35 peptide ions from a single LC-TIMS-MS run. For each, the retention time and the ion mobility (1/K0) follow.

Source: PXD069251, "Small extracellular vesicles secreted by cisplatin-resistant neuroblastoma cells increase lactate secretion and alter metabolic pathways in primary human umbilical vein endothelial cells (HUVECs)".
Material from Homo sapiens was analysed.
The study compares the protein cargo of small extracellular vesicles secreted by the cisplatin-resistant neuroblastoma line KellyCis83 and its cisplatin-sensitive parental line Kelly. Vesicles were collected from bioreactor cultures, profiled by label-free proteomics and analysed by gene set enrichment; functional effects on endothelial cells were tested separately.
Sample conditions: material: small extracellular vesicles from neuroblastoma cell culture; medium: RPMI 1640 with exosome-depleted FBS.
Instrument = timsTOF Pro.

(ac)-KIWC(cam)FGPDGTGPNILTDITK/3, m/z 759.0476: 51.0 min, 1/K0 0.917
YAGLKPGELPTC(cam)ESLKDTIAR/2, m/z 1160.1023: 31.8 min, 1/K0 1.245
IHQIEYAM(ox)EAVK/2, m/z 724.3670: 17.7 min, 1/K0 1.006
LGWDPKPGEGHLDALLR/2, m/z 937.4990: 34.5 min, 1/K0 1.168
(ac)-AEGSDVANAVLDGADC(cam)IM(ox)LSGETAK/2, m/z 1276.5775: 44.2 min, 1/K0 1.340
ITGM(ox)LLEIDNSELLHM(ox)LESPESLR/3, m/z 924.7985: 50.5 min, 1/K0 1.069
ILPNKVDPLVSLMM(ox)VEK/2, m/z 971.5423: 44.8 min, 1/K0 1.178
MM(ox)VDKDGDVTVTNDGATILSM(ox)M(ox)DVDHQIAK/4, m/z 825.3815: 31.3 min, 1/K0 1.046
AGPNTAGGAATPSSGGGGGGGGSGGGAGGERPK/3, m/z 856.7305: 9.6 min, 1/K0 1.116
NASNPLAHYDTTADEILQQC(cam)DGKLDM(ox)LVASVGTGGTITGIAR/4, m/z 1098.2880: 53.9 min, 1/K0 1.270
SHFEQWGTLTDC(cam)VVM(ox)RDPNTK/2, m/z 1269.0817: 29.9 min, 1/K0 1.350
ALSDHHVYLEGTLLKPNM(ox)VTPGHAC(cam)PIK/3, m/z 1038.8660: 27.8 min, 1/K0 1.107
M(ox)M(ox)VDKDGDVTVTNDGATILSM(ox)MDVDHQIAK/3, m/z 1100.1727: 34.6 min, 1/K0 1.220
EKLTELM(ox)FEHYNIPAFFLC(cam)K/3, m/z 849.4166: 47.7 min, 1/K0 0.965
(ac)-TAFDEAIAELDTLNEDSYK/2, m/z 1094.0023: 55.0 min, 1/K0 1.182
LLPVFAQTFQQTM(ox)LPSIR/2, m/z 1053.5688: 51.7 min, 1/K0 1.295
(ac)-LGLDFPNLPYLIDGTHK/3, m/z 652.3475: 55.7 min, 1/K0 0.891
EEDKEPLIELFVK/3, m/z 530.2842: 44.5 min, 1/K0 0.814
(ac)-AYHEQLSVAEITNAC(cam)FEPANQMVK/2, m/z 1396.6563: 42.2 min, 1/K0 1.383
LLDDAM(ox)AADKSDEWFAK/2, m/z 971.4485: 35.8 min, 1/K0 1.147
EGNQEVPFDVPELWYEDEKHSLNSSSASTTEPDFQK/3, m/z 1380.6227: 45.0 min, 1/K0 1.142
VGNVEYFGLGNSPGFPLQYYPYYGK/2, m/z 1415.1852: 53.1 min, 1/K0 1.377
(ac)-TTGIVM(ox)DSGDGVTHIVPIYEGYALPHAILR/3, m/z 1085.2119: 49.3 min, 1/K0 1.301
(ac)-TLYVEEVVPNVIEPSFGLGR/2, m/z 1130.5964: 54.3 min, 1/K0 1.238
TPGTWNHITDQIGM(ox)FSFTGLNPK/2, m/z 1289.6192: 46.3 min, 1/K0 1.276
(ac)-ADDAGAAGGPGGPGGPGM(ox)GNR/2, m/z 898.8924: 16.8 min, 1/K0 1.069
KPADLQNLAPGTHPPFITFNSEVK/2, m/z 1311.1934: 37.5 min, 1/K0 1.307
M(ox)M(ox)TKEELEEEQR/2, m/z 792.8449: 9.7 min, 1/K0 1.026
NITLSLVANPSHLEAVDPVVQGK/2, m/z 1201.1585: 43.1 min, 1/K0 1.344
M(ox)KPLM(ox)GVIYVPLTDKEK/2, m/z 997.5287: 28.6 min, 1/K0 1.187
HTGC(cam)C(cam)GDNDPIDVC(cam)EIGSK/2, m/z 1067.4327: 23.4 min, 1/K0 1.150
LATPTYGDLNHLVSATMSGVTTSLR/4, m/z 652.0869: 52.8 min, 1/K0 0.962
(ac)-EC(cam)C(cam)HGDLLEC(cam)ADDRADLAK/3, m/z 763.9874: 26.2 min, 1/K0 0.991
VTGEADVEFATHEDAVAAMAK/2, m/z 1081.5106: 31.8 min, 1/K0 1.292
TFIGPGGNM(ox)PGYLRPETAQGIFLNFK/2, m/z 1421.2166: 46.5 min, 1/K0 1.372